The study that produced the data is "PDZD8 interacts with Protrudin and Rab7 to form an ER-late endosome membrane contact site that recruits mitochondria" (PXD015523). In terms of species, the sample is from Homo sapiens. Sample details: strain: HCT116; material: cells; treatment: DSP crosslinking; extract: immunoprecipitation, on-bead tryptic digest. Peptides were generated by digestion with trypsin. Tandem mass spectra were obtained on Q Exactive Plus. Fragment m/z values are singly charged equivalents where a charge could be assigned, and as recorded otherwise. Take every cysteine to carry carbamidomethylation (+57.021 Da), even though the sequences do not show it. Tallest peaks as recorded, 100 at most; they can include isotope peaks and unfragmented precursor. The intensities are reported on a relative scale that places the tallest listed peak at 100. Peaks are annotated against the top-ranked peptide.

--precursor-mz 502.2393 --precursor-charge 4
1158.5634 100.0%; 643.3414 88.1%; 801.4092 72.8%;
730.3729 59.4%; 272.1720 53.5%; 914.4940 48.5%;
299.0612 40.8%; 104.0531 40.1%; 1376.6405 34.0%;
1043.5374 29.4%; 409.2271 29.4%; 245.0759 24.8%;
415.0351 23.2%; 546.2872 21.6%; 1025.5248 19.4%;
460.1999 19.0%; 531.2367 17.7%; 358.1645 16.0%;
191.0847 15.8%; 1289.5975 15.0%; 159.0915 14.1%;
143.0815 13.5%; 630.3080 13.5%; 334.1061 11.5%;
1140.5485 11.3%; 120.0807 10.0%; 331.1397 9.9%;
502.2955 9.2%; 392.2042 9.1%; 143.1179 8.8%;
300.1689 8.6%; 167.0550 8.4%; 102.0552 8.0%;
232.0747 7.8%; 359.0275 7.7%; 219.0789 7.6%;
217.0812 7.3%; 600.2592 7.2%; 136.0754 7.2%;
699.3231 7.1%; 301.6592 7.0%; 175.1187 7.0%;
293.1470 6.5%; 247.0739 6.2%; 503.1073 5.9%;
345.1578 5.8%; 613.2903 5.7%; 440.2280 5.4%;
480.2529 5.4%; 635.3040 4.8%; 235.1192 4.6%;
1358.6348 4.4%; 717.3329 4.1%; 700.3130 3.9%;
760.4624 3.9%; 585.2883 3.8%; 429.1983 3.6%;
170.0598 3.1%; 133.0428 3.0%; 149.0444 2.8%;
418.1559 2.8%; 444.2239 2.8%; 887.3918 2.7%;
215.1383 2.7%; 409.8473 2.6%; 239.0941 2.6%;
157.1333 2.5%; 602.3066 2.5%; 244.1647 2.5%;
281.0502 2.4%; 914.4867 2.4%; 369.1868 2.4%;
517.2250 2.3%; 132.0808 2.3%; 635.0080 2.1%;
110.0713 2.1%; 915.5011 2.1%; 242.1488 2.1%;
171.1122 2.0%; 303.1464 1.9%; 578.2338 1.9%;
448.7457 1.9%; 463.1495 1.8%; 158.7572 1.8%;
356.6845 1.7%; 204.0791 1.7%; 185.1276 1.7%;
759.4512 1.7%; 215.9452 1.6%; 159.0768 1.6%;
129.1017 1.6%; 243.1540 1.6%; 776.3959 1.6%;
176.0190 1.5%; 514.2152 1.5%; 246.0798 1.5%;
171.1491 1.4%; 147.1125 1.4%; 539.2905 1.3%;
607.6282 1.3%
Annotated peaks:
mz,ion
175.1187,y1+ +R
272.1720,y2+ +P
409.2271,y3+ +H
546.2872,y4+ +H
643.3414,y5+ +P
730.3729,y6+ +S
801.4092,y7+ +A
914.4940,y8+ +L
1043.5374,y9+ +E
1158.5634,y10+ +D
1289.5975,y11+ +M
1376.6405,y12+ +S
300.1689,b2+ +WL
460.1999,b3+ +C
531.2367,b4+ +A
630.3080,b5+ +V
717.3329,b6+ +S
392.2042,y3-NH3+
356.6845,y6-H2O++
448.7457,y8-H2O++
1025.5248,y9-H2O+
1140.5485,y10-H2O+
1358.6348,y12-H2O+
699.3231,b6-H2O+
602.3066,a5+
143.1179,AV-CO internal
157.1333,LA-CO internal
159.0768,AS internal
171.1122,AV internal
185.1276,LA internal
191.0847,SM-CO internal
204.0791,CA-CO internal
217.0812,DE-CO internal
219.0789,SM internal
232.0747,CA internal
235.1192,PH internal
245.0759,DE internal
247.0739,MD internal
334.1061,SMD internal
345.1578,LCA internal
429.1983,DELA internal
444.2239,LCAV internal
463.1495,SMDE internal
102.0552,imm(E)
104.0531,imm(M)
110.0713,imm(H)
133.0428,imm(C(cam))
159.0915,imm(W)
246.0798,DE internal 13C
915.5011,y8+ 13C
Putative peptide: WLCAVSMDELASPHHPR, probability 0.99
Modifications: only the fixed ones
Calculated mass: 2004.9298 Da
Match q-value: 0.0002
Protein match: Brefeldin A-inhibited guanine nucleotide-exchange protein 2 (ARFGEF2, Q9Y6D5)
Species: Homo sapiens
Measured neutral mass: 2004.928 Da
Order not shown by the fragments: W1-L2